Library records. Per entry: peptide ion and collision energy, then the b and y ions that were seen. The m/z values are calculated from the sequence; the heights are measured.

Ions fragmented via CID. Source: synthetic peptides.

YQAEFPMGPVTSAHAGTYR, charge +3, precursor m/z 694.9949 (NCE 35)
248.629 1 y4++
284.148 1 y5++
292.129 14 b2+
338.182 1 y2+
352.677 1 y6++
363.166 6 b3+
388.196 1 y7++
439.230 1 y3+
482.236 1 y9++
492.209 8 b4+
496.251 1 y4+
567.289 1 y5+
580.296 1 y11++
608.807 5 y12++
639.277 15 b5+
674.327 3 y13++
704.347 1 y6+
722.854 100 y14++
736.330 1 b6+
758.848 1 b14++
775.385 1 y7+
794.367 1 b15++
796.388 58 y15++
860.909 30 y16++
862.417 2 y8+
867.371 1 b7+
873.401 1 b17++
924.392 1 b8+
963.464 1 y9+
1021.445 1 b9+
1062.533 1 y10+
1120.513 1 b10+
1159.585 1 y11+
1216.607 1 y12+
1221.561 1 b11+
1347.647 1 y13+
1444.700 1 y14+

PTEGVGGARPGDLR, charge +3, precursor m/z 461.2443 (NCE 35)
175.119 4 y1+
199.108 14 b2+
202.119 1 y3++
279.156 1 y5++
288.203 35 y2+
328.150 4 b3+
357.206 1 y6++
385.172 6 b4+
403.230 2 y3+
413.214 6 b9++
421.236 4 y8++
449.746 53 y9++
461.741 1 b10++
484.240 6 b5+
490.251 2 b11++
499.281 9 y10++
527.791 59 y11++
541.262 3 b6+
547.765 34 b12++
557.304 5 y5+
592.313 90 y12++
598.283 6 b7+
604.307 2 b13++
642.836 100 y13++
669.320 1 b8+
713.405 1 y6+
784.442 1 y7+
825.421 2 b9+
841.464 1 y8+
898.485 1 y9+
922.474 1 b10+
979.496 1 b11+
997.554 3 y10+

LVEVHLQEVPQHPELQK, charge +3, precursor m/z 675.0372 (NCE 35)
213.160 8 b2+
259.153 1 y4++
275.171 1 y2+
342.202 13 b3+
346.211 1 b6++
376.208 4 y6++
388.255 8 y3+
410.240 1 b7++
440.238 4 y7++
441.271 6 b4+
474.761 6 b8++
488.764 95 y8++
538.298 100 y9++
572.822 6 b10++
578.330 18 b5+
602.820 8 y10++
614.351 55 y5+
636.851 6 b11++
666.849 97 y11++
691.414 19 b6+
751.410 27 y6+
753.907 5 b13++
818.428 15 b14++
819.472 11 b7+
874.970 8 b15++
879.468 3 y7+
948.515 73 b8+
976.521 74 y8+
1047.583 62 b9+
1075.589 5 y9+
1204.632 2 y10+
1272.695 8 b11+
1332.691 2 y11+
1445.775 1 y12+

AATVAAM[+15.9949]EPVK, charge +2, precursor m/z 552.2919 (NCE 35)
244.129 7 b3+
246.181 1 y2+
310.160 1 y5++
343.198 21 b4+
343.234 21 y3+
345.678 1 y6++
381.197 1 y7++
414.235 18 b5+
430.731 4 y8++
472.277 38 y4+
481.255 41 y9++
485.272 7 b6+
516.773 2 y10++
619.312 21 y5+
632.307 5 b7+
690.349 66 y6+
761.350 100 b8+
761.386 100 y7+
858.403 1 b9+
860.455 15 y8+
957.471 12 b10+
961.502 4 y9+

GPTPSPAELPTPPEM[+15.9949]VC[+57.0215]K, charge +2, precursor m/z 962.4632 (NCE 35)
307.143 5 y2+
353.182 1 b4+
406.212 3 y3+
440.214 7 b5+
537.267 2 b6+
553.247 6 y4+
608.304 3 b7+
658.815 3 y11++
682.290 1 y5+
737.346 13 b8+
742.860 10 y13++
779.343 8 y6+
786.376 2 y14++
834.902 48 y15++
850.430 24 b9+
876.395 100 y7+
885.426 4 y16++
933.952 4 y17++
947.483 4 b10+
977.443 3 y8+
1048.531 54 b11+
1074.496 64 y9+
1145.584 4 b12+
1187.580 17 y10+
1242.636 1 b13+
1316.622 4 y11+
1371.679 3 b14+
1387.660 1 y12+
1484.712 15 y13+
1518.714 2 b15+
1571.744 2 y14+
1617.783 5 b16+
1668.797 2 y15+
1769.845 1 y16+
1777.813 2 b17+

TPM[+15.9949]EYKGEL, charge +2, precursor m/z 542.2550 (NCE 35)
199.108 5 b2+
261.145 1 y2+
305.166 1 y5++
318.166 1 y3+
346.143 2 b3+
369.687 1 y6++
412.186 6 b7++
443.205 35 y7++
446.261 7 y4+
475.186 23 b4+
476.708 86 b8++
491.731 100 y8++
609.324 16 y5+
638.249 7 b5+
738.367 13 y6+
766.344 5 b6+
823.365 9 b7+
885.402 16 y7+
952.408 11 b8+
982.455 1 y8+